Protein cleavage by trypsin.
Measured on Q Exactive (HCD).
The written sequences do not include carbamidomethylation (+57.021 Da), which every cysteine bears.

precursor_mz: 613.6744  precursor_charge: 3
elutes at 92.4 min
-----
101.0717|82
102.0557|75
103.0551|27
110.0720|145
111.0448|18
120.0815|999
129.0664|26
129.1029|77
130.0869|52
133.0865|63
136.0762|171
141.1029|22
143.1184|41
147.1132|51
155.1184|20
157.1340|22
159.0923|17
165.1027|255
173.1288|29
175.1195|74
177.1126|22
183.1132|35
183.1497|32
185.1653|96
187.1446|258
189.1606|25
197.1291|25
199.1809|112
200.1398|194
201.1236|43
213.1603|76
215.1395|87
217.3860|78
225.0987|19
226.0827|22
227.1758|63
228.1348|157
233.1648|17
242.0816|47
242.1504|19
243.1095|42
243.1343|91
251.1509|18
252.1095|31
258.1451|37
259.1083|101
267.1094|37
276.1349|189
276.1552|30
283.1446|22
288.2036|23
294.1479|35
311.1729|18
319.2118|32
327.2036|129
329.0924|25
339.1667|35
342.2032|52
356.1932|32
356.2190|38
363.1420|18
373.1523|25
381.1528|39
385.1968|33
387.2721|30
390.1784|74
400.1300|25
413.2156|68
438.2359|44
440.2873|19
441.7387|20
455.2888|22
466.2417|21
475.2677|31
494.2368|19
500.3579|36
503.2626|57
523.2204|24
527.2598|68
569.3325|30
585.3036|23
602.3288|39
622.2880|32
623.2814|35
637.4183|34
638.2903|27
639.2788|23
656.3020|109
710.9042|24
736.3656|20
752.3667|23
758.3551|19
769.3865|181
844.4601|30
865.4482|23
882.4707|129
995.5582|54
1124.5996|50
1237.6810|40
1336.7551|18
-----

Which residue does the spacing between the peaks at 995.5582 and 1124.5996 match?
The separation is 129.0414, consistent with glutamate (E) at residue mass 129.0426.

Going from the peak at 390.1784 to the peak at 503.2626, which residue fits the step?
Here the gap is 113.0842, a match for leucine or isoleucine (L/I) with its residue mass of 113.0841.

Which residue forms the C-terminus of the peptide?
K, that is, lysine.

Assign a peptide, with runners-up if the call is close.
FQNIVIEILIENHEK [99%]

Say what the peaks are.
120.0815 F immonium, 200.1398 int. NI-CO, 276.1349 b2, 769.3865 y6, 228.1348 int. NI, 110.0720 H immonium, 327.2036 int. NIV, 882.4707 y7, 199.1809 int. IL-CO, 656.3020 y5, 259.1083 b2-NH3, 185.1653 int. IV-CO, 243.1343 int. IE, 215.1395 int. IE-CO, 101.0717 Q immonium, 129.1029 y1-H2O, 213.1603 int. IV, 102.0557 E immonium, 390.1784 b3, 413.2156 y3, 527.2598 y4, 227.1758 int. IL, 503.2626 b4, 995.5582 y8, 342.2032 int. VIE, 130.0869 y1-NH3, 147.1132 y1, 1124.5996 y9, 243.1095 int. QN, 1237.6810 y10, 381.1528 int. ENH, 602.3288 b5, 356.2190 int. IEI, 267.1094 int. HE, 258.1451 y2-H2O, 385.1968 y6++, 356.1932 int. QNI, 475.2677 a4, 252.1095 int. NH, 276.1552 y2, 844.4601 b7, 638.2903 y5-H2O, 373.1523 b3-NH3, 752.3667 y6-NH3, 639.2788 y5-NH3, 865.4482 y7-NH3, 585.3036 b5-NH3, 455.2888 int. IVIE, 441.7387 y7++, 494.2368 int. IENH, 440.2873 int. NIVI, 1336.7551 y11, 363.1420 int. ENH-H2O

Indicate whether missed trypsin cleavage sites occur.
No missed cleavages.

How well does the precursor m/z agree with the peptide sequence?
Calculation gives m/z 613.6719, hence an error of +4.1 ppm.